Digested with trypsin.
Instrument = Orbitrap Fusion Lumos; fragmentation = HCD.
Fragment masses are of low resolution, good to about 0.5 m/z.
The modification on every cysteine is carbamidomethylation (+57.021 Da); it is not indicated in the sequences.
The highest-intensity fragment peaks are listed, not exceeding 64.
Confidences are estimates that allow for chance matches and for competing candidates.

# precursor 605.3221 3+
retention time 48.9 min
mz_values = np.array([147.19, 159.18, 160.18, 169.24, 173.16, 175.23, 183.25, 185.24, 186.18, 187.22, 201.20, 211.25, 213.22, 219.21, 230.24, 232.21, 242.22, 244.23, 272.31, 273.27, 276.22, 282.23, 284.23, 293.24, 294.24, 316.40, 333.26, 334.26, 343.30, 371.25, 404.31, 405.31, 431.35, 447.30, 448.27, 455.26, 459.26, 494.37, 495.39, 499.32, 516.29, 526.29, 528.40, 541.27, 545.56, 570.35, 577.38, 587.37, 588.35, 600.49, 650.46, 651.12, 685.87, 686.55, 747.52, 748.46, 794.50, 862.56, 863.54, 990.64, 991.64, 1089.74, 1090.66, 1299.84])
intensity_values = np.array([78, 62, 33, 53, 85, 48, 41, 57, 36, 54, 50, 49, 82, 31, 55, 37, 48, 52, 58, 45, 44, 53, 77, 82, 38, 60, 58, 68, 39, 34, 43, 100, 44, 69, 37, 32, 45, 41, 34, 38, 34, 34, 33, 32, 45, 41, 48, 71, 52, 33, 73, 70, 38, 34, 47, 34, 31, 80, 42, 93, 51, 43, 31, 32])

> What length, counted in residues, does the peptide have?
17 residues.

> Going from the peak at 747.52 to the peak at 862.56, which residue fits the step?
The gap is 115.04, which matches aspartate (D), residue mass 115.03.

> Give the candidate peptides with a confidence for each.
SGSPDAPLVQDFTRPVK 99%

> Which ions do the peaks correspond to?
990.64,y8+
862.56,y7+
147.19,y1+
650.46,y11++
991.64,y8+ iso1
747.52,y6+
545.56,y9++
1089.74,y9+
863.54,y7+ iso1
343.30,y3+
685.87,y12++
499.32,y4+
232.21,b3+
600.49,y5+
1299.84,y11+
1090.66,y9+ iso1

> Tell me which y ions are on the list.
y1, y3, y4, y5, y6, y7, y8, y9, y11 and y12.

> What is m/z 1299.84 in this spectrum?
The m/z 1299.84 peak is y11+, meaning the last 11 residues (PLVQDFTRPVK), charge 1+.